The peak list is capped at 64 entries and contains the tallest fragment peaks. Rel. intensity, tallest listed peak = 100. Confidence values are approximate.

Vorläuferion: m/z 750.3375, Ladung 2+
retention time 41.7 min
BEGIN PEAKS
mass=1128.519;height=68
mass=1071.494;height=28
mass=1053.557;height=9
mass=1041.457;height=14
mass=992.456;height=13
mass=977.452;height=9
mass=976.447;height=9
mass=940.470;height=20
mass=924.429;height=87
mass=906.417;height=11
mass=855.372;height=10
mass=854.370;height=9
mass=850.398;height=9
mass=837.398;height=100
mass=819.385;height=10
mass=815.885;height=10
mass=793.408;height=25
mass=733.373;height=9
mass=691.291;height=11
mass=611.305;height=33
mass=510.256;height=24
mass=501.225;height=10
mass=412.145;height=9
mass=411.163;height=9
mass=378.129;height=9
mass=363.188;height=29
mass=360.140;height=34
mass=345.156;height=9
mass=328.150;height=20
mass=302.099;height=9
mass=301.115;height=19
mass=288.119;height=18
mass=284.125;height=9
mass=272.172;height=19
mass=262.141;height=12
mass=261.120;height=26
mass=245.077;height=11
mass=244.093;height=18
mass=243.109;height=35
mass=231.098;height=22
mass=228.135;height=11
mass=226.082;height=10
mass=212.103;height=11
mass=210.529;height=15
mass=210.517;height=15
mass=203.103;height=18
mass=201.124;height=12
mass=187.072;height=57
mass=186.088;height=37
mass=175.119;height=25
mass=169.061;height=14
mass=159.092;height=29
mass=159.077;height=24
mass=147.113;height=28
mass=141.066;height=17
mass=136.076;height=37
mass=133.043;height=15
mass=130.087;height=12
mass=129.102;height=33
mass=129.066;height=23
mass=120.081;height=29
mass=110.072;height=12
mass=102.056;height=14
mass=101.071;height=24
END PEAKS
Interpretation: ADGQGFSPETFTDK
Confidence in the match: 99%
Could also be: -
Modified residues: none
Monoisotopic mass: 1498.6576 Da
Precursor mass error: +1.9 ppm
Intensity explained: 62%
Bond coverage: 11 of 13
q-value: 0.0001
Peptide ends: one end was not made by the enzyme
Residues the ladder does not order: A1-D2, P8-E9
Assignments:
ion	m/z
y7	837.398
y8	924.429
y10	1128.519
b2	187.072
internal GQ	186.088
internal GQG	243.109
y1-18	129.102
y5	611.305
y3	363.188
F immonium	120.081
y9	1071.494
y1	147.113
y4	510.256
Q immonium	101.071
a2	159.077
internal ET	231.098
internal PET	328.150
internal DGQ	301.115
b3	244.093
internal ET-28	203.103
b2-18	169.061
E immonium	102.056
y1-17	130.087
y2	262.141
y8-18	906.417
internal PETFTD	691.291
b3-18	226.082
y7-18	819.385
b5-18	411.163
b5-17	412.145

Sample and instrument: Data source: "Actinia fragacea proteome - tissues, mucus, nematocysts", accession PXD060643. The sample was prepared from Actinia fragacea. Sample conditions: extract: SDT buffer protein extract, trypsin digest. For digestion, trypsin was used. Which instrument and fragmentation? Q Exactive HF and HCD.